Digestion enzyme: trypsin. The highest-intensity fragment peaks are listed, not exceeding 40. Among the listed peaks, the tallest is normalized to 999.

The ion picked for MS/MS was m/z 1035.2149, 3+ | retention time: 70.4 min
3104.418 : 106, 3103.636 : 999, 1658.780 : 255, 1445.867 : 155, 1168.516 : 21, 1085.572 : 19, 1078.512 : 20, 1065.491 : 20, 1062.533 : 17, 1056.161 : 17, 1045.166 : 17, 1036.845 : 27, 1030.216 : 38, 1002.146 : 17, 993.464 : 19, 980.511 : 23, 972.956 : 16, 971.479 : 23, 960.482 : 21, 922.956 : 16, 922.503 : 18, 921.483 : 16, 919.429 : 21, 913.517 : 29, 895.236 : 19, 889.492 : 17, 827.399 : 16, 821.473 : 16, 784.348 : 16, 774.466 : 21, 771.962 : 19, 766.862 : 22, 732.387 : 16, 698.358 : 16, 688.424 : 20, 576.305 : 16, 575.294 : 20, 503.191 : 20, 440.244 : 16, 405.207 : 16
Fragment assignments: y5 = 576.305, y17 = 1658.780, y20^2+ +VLA = 971.479, y29^3+ = 921.483, b15 = 1445.867, b16^2+ +P = 771.962, b19^2+ +PEG = 913.517, b23^2+ = 1085.572, p = 3103.636
Putative IDs:
1. LLDPSGALKPGIVLAPPEGDAGTGMVATNSVR (60%)
2. something else (40%)
Observed mass: 3102.623 Da